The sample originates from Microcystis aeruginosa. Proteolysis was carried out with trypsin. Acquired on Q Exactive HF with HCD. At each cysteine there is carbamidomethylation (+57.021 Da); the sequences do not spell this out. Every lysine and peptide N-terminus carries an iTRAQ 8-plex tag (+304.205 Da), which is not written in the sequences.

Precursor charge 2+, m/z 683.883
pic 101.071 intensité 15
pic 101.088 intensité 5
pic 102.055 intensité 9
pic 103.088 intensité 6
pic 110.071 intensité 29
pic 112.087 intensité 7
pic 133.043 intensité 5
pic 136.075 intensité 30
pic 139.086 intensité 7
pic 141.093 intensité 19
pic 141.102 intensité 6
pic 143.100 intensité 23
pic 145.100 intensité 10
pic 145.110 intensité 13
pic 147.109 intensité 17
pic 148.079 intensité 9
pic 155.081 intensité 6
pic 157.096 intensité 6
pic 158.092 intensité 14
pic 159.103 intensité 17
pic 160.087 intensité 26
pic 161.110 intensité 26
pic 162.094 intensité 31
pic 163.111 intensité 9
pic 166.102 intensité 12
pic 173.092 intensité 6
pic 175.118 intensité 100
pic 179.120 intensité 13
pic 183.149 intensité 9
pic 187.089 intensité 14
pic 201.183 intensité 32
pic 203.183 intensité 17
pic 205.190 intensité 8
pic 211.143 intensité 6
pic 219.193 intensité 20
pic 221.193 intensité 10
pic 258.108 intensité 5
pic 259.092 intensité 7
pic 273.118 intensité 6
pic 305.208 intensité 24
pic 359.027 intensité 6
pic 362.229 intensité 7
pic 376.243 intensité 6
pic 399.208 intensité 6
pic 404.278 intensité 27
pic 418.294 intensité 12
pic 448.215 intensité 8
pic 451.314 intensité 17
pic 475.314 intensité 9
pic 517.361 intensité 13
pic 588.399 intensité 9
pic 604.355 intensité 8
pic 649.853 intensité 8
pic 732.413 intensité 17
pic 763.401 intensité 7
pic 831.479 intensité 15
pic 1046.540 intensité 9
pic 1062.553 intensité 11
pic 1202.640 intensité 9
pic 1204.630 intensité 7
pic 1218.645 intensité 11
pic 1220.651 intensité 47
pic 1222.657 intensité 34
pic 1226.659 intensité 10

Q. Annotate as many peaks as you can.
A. y1 175.12, y6 763.40, b1 362.23, b2 475.31, b3 604.36, b4 732.41, b5 831.48, y1-NH3 158.09, y2-NH3 273.12, Q immonium 101.07, E immonium 102.06, R-NH3 immonium 112.09, cleaved tag 305.21

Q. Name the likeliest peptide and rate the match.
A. GIEQVVFDR
Probability correct: 99%
Lower-ranked matches: n/a

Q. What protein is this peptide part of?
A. Large ribosomal subunit protein uL18 (rplR, B0JHY8), residues 89 to 97.

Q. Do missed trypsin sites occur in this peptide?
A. No site was missed.